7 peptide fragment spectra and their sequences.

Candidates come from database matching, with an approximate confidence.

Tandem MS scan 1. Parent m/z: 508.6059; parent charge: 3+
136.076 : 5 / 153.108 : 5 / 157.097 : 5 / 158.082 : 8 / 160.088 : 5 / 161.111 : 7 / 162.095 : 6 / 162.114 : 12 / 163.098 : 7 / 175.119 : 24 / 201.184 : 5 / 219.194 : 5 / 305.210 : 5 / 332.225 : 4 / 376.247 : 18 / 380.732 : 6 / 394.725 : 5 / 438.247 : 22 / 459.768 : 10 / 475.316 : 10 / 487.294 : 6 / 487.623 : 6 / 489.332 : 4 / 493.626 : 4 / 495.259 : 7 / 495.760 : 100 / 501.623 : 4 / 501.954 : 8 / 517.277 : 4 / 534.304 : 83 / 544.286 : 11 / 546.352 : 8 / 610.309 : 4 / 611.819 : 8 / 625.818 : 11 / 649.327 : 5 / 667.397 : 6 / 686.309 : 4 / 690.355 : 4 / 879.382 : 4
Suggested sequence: [+304.2054]-ALRDDDPYVR
Estimated probability: 99%
Modifications: an iTRAQ 8-plex tag on the N-terminus
Explained intensity: 65%
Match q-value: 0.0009
Source protein: Beta-adaptin appendage C-terminal subdomain domain-containing protein (PtAP1/2beta, B7S4C6)
Species: Phaeodactylum tricornutum
Fragment matches:
136.076 : 5 "Y immonium" / 153.108 : 5 "?" / 157.097 : 5 "?" / 158.082 : 8 "?" / 160.088 : 5 "?" / 161.111 : 7 "?" / 162.095 : 6 "?" / 162.114 : 12 "?" / 163.098 : 7 "?" / 175.119 : 24 "y1" / 201.184 : 5 "?" / 219.194 : 5 "?" / 305.210 : 5 "whole tag" / 332.225 : 4 "?" / 376.247 : 18 "b1" / 380.732 : 6 "b4++" / 394.725 : 5 "?" / 438.247 : 22 "b5++" / 459.768 : 10 "?" / 475.316 : 10 "?" / 487.294 : 6 "?" / 487.623 : 6 "?" / 489.332 : 4 "b2" / 493.626 : 4 "?" / 495.259 : 7 "?" / 495.760 : 100 "b6++" / 501.623 : 4 "?" / 501.954 : 8 "?" / 517.277 : 4 "y4-NH3" / 534.304 : 83 "y4" / 544.286 : 11 "b7++" / 546.352 : 8 "?" / 610.309 : 4 "?" / 611.819 : 8 "?" / 625.818 : 11 "b8++" / 649.327 : 5 "y5" / 667.397 : 6 "?" / 686.309 : 4 "?" / 690.355 : 4 "?" / 879.382 : 4 "y7"

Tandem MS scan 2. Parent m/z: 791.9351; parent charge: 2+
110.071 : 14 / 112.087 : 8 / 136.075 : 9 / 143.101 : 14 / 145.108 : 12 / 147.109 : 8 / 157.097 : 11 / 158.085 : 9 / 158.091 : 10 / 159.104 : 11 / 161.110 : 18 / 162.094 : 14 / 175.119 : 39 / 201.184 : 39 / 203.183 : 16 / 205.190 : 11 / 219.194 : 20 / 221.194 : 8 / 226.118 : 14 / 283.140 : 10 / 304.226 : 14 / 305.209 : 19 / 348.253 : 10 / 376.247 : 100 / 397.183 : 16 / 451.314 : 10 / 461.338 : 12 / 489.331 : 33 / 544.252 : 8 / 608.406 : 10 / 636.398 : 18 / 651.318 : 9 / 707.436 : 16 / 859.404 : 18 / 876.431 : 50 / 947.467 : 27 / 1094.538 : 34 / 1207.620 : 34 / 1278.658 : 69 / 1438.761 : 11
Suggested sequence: [+304.2054]-ALFAPQGNFGTR
Estimated probability: 99%
Modifications: an iTRAQ 8-plex tag on the N-terminus
Explained intensity: 61%
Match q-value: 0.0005
Source protein: Protein kinase domain-containing protein (PHATRDRAFT_48783, B7G8C8)
Species: Phaeodactylum tricornutum
Fragment matches:
110.071 : 14 "?" / 112.087 : 8 "R-NH3 immonium" / 136.075 : 9 "?" / 143.101 : 14 "?" / 145.108 : 12 "?" / 147.109 : 8 "?" / 157.097 : 11 "?" / 158.085 : 9 "?" / 158.091 : 10 "y1-NH3" / 159.104 : 11 "?" / 161.110 : 18 "?" / 162.094 : 14 "?" / 175.119 : 39 "y1" / 201.184 : 39 "?" / 203.183 : 16 "?" / 205.190 : 11 "?" / 219.194 : 20 "?" / 221.194 : 8 "?" / 226.118 : 14 "internal PQ" / 283.140 : 10 "internal PQG" / 304.226 : 14 "?" / 305.209 : 19 "whole tag" / 348.253 : 10 "a1" / 376.247 : 100 "b1" / 397.183 : 16 "internal PQGN" / 451.314 : 10 "?" / 461.338 : 12 "a2" / 489.331 : 33 "b2" / 544.252 : 8 "internal PQGNF" / 608.406 : 10 "a3" / 636.398 : 18 "b3" / 651.318 : 9 "y6" / 707.436 : 16 "b4" / 859.404 : 18 "y8-NH3" / 876.431 : 50 "y8" / 947.467 : 27 "y9" / 1094.538 : 34 "y10" / 1207.620 : 34 "y11" / 1278.658 : 69 "?" / 1438.761 : 11 "?"

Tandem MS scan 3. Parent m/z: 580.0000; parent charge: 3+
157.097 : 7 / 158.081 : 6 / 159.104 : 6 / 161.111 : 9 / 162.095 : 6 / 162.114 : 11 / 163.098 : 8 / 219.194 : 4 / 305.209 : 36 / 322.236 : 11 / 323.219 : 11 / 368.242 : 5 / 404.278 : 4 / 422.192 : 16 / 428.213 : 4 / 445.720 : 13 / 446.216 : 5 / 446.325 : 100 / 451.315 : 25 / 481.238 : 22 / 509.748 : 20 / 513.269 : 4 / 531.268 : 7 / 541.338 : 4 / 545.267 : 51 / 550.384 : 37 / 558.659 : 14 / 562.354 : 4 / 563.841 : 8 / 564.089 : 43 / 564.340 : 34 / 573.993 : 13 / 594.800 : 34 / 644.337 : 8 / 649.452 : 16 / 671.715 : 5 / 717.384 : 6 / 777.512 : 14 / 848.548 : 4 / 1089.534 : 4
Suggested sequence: [+304.2054]-VHSM[+15.9949]DAGAVVK[+304.2054]
Estimated probability: 99%
Modifications: an iTRAQ 8-plex tag on the N-terminus, oxidation on M4 and an iTRAQ 8-plex tag on K11
Explained intensity: 50%
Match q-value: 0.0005
Source protein: Adenylosuccinate lyase (PHATRDRAFT_18087, B7FS29)
Species: Phaeodactylum tricornutum
Fragment matches:
157.097 : 7 "?" / 158.081 : 6 "?" / 159.104 : 6 "?" / 161.111 : 9 "?" / 162.095 : 6 "?" / 162.114 : 11 "?" / 163.098 : 8 "?" / 219.194 : 4 "?" / 305.209 : 36 "whole tag" / 322.236 : 11 "?" / 323.219 : 11 "?" / 368.242 : 5 "?" / 404.278 : 4 "b1" / 422.192 : 16 "?" / 428.213 : 4 "?" / 445.720 : 13 "b5++" / 446.216 : 5 "?" / 446.325 : 100 "?" / 451.315 : 25 "y1" / 481.238 : 22 "b6++" / 509.748 : 20 "b7++" / 513.269 : 4 "?" / 531.268 : 7 "?" / 541.338 : 4 "b2" / 545.267 : 51 "b8++" / 550.384 : 37 "y2" / 558.659 : 14 "precursor-CH4SO+++" / 562.354 : 4 "?" / 563.841 : 8 "?" / 564.089 : 43 "?" / 564.340 : 34 "?" / 573.993 : 13 "precursor-H2O+++" / 594.800 : 34 "b9++" / 644.337 : 8 "b10++" / 649.452 : 16 "y3" / 671.715 : 5 "?" / 717.384 : 6 "?" / 777.512 : 14 "y5" / 848.548 : 4 "y6" / 1089.534 : 4 "b8"

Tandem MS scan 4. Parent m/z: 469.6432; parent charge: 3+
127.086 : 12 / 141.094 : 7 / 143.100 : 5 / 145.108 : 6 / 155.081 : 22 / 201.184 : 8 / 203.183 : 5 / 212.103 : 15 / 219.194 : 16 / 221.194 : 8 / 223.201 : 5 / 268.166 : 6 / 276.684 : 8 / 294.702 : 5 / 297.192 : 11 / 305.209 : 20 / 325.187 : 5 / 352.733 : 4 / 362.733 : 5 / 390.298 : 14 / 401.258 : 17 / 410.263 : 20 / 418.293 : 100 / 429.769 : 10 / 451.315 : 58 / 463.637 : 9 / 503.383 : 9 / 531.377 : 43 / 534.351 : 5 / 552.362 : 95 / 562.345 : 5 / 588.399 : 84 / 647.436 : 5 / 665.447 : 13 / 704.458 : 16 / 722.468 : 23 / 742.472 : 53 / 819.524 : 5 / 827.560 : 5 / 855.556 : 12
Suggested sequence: [+304.2054]-LLGPGLTK[+304.2054]
Estimated probability: 99%
Modifications: an iTRAQ 8-plex tag on the N-terminus and an iTRAQ 8-plex tag on K8
Explained intensity: 89%
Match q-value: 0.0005
Source protein: Ribosomal protein (PTTT1_LOCUS25626, A0A8J9X2Z5)
Species: Phaeodactylum tricornutum
Fragment matches:
127.086 : 12 "internal GP-CO" / 141.094 : 7 "?" / 143.100 : 5 "?" / 145.108 : 6 "?" / 155.081 : 22 "internal GP" / 201.184 : 8 "?" / 203.183 : 5 "?" / 212.103 : 15 "internal GPG" / 219.194 : 16 "?" / 221.194 : 8 "?" / 223.201 : 5 "?" / 268.166 : 6 "internal LGP" / 276.684 : 8 "y2++" / 294.702 : 5 "?" / 297.192 : 11 "?" / 305.209 : 20 "whole tag" / 325.187 : 5 "internal LGPG" / 352.733 : 4 "y4-H2O++" / 362.733 : 5 "?" / 390.298 : 14 "a1" / 401.258 : 17 "y5-H2O++" / 410.263 : 20 "y5++" / 418.293 : 100 "b1" / 429.769 : 10 "y6-H2O++" / 451.315 : 58 "y1" / 463.637 : 9 "precursor-H2O+++" / 503.383 : 9 "a2" / 531.377 : 43 "b2" / 534.351 : 5 "y2-H2O" / 552.362 : 95 "y2" / 562.345 : 5 "?" / 588.399 : 84 "b3" / 647.436 : 5 "y3-H2O" / 665.447 : 13 "y3" / 704.458 : 16 "y4-H2O" / 722.468 : 23 "y4" / 742.472 : 53 "b5" / 819.524 : 5 "y5" / 827.560 : 5 "a6" / 855.556 : 12 "b6"

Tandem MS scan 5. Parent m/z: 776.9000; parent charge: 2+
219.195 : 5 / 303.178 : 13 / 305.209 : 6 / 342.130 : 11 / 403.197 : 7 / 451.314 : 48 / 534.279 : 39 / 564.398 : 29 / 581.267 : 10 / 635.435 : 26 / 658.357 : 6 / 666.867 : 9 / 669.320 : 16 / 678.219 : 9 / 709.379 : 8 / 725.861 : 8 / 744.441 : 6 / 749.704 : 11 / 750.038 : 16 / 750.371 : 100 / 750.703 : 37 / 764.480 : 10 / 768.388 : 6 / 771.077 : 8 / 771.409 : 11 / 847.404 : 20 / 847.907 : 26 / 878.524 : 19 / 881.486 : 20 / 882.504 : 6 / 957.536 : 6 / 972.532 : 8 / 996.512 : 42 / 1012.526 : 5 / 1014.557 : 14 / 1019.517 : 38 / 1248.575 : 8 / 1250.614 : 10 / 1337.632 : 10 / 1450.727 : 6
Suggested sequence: [+304.2054]-NDPILDYDGAR
Estimated probability: 90%
Modifications: an iTRAQ 8-plex tag on the N-terminus
Explained intensity: 18%
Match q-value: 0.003
Source protein: RRM domain-containing protein (PTTT1_LOCUS53452, A0A8J9TZX2)
Species: Phaeodactylum tricornutum
Fragment matches:
219.195 : 5 "?" / 303.178 : 13 "y3" / 305.209 : 6 "?" / 342.130 : 11 "?" / 403.197 : 7 "?" / 451.314 : 48 "?" / 534.279 : 39 "b2" / 564.398 : 29 "?" / 581.267 : 10 "y5" / 635.435 : 26 "?" / 658.357 : 6 "?" / 666.867 : 9 "?" / 669.320 : 16 "?" / 678.219 : 9 "?" / 709.379 : 8 "?" / 725.861 : 8 "?" / 744.441 : 6 "?" / 749.704 : 11 "?" / 750.038 : 16 "?" / 750.371 : 100 "?" / 750.703 : 37 "?" / 764.480 : 10 "?" / 768.388 : 6 "precursor-NH3++" / 771.077 : 8 "?" / 771.409 : 11 "?" / 847.404 : 20 "?" / 847.907 : 26 "?" / 878.524 : 19 "?" / 881.486 : 20 "?" / 882.504 : 6 "?" / 957.536 : 6 "?" / 972.532 : 8 "b6" / 996.512 : 42 "?" / 1012.526 : 5 "?" / 1014.557 : 14 "?" / 1019.517 : 38 "y9" / 1248.575 : 8 "?" / 1250.614 : 10 "b8" / 1337.632 : 10 "?" / 1450.727 : 6 "?"

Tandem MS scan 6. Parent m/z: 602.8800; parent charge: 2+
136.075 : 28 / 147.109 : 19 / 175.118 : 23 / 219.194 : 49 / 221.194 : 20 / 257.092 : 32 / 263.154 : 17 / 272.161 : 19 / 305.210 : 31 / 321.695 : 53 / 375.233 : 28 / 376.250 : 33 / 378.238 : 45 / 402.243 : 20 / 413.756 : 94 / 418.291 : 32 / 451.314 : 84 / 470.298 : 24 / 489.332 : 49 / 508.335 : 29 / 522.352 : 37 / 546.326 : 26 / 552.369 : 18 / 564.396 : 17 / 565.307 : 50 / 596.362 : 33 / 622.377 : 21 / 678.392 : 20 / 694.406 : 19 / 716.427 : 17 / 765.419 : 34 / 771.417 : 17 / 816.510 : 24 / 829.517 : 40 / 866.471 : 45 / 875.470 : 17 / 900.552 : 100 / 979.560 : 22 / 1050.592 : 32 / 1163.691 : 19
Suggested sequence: [+304.2054]-ALVLESLR
Estimated probability: 90%
Modifications: an iTRAQ 8-plex tag on the N-terminus
Explained intensity: 17%
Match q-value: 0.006
Source protein: SEC7 domain-containing protein (PTTT1_LOCUS9206, A0A8J9T0E8)
Species: Phaeodactylum tricornutum
Fragment matches:
136.075 : 28 "?" / 147.109 : 19 "?" / 175.118 : 23 "y1" / 219.194 : 49 "?" / 221.194 : 20 "?" / 257.092 : 32 "?" / 263.154 : 17 "?" / 272.161 : 19 "?" / 305.210 : 31 "whole tag" / 321.695 : 53 "?" / 375.233 : 28 "y3" / 376.250 : 33 "b1" / 378.238 : 45 "?" / 402.243 : 20 "?" / 413.756 : 94 "?" / 418.291 : 32 "?" / 451.314 : 84 "?" / 470.298 : 24 "?" / 489.332 : 49 "b2" / 508.335 : 29 "?" / 522.352 : 37 "?" / 546.326 : 26 "?" / 552.369 : 18 "?" / 564.396 : 17 "?" / 565.307 : 50 "?" / 596.362 : 33 "?" / 622.377 : 21 "?" / 678.392 : 20 "?" / 694.406 : 19 "?" / 716.427 : 17 "y6" / 765.419 : 34 "?" / 771.417 : 17 "?" / 816.510 : 24 "?" / 829.517 : 40 "y7" / 866.471 : 45 "?" / 875.470 : 17 "?" / 900.552 : 100 "?" / 979.560 : 22 "?" / 1050.592 : 32 "?" / 1163.691 : 19 "?"

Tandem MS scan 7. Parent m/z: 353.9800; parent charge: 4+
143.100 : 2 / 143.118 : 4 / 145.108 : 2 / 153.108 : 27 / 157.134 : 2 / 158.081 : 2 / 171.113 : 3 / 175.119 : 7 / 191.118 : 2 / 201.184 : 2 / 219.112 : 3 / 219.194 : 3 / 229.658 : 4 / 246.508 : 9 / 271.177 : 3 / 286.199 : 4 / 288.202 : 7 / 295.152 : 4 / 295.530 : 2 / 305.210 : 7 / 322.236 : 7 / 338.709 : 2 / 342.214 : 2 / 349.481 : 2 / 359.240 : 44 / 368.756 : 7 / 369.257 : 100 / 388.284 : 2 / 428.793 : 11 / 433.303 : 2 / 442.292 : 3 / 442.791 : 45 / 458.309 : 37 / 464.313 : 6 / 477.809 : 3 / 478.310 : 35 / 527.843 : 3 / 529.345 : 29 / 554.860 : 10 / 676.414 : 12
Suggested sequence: [+304.2054]-K[+304.2054]FAVAIR
Estimated probability: 90%
Modifications: an iTRAQ 8-plex tag on the N-terminus and an iTRAQ 8-plex tag on K1
Explained intensity: 78%
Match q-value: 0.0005
Source protein: EH domain-containing protein (PTTT1_LOCUS121, A0A8J9RY42)
Species: Phaeodactylum tricornutum
Fragment matches:
143.100 : 2 "?" / 143.118 : 4 "internal AV-CO" / 145.108 : 2 "?" / 153.108 : 27 "?" / 157.134 : 2 "?" / 158.081 : 2 "?" / 171.113 : 3 "internal AV" / 175.119 : 7 "y1" / 191.118 : 2 "internal FA-CO" / 201.184 : 2 "?" / 219.112 : 3 "internal FA" / 219.194 : 3 "?" / 229.658 : 4 "y4++" / 246.508 : 9 "?" / 271.177 : 3 "y2-NH3" / 286.199 : 4 "?" / 288.202 : 7 "y2" / 295.152 : 4 "?" / 295.530 : 2 "?" / 305.210 : 7 "whole tag" / 322.236 : 7 "?" / 338.709 : 2 "y6++" / 342.214 : 2 "y3-NH3" / 349.481 : 2 "precursor-H2O++++" / 359.240 : 44 "y3" / 368.756 : 7 "?" / 369.257 : 100 "b1++" / 388.284 : 2 "?" / 428.793 : 11 "?" / 433.303 : 2 "?" / 442.292 : 3 "?" / 442.791 : 45 "b2++" / 458.309 : 37 "y4" / 464.313 : 6 "?" / 477.809 : 3 "?" / 478.310 : 35 "b3++" / 527.843 : 3 "b4++" / 529.345 : 29 "y5" / 554.860 : 10 "b5-NH3++" / 676.414 : 12 "y6"

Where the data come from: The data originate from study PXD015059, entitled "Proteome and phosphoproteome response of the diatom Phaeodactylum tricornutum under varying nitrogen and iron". organism=Phaeodactylum tricornutum. Protease used: trypsin. Data were collected on LTQ Orbitrap Velos.